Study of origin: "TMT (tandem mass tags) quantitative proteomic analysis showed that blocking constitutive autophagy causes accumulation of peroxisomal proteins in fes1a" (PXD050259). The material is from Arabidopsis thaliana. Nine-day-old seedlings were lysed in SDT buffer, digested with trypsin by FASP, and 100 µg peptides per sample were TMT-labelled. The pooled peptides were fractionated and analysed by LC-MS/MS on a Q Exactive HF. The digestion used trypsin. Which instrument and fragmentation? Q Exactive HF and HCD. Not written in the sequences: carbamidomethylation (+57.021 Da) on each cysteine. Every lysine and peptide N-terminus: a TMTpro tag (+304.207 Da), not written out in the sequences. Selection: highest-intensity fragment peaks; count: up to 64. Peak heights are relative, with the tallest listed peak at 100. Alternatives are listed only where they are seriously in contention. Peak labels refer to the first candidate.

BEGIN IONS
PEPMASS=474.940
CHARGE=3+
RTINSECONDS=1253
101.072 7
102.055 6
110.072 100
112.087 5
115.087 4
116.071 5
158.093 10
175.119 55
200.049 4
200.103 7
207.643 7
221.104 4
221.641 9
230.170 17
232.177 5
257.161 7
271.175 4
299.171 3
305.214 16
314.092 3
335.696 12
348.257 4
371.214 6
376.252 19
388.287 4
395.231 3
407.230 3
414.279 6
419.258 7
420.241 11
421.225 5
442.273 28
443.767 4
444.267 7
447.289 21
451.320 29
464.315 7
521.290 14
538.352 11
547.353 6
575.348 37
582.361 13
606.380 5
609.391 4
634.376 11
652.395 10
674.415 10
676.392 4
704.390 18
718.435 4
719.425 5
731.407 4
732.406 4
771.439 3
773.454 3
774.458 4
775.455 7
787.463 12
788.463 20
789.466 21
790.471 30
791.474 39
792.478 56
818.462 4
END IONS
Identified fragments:
  451.32 y1 +K
  582.36 y2 +M
  719.43 y3 +H
  376.25 b1 +A
  447.29 b2 +A
  575.35 b3 +Q
  704.39 b4 +E
  421.23 b5^2+ +H
  348.26 a1
  547.35 a3
  676.39 a4
  101.07 imm Q
  102.06 imm E
  110.07 imm H
  305.21 cleaved tag
Leading candidate: AAQEHMK
Estimated probability: 99%
Other contenders: n/a
Monoisotopic mass: 1421.7946 Da; Explained intensity: 36%; Backbone bonds with an ion: 6 of 6; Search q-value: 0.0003; Observed mass: 1421.798 Da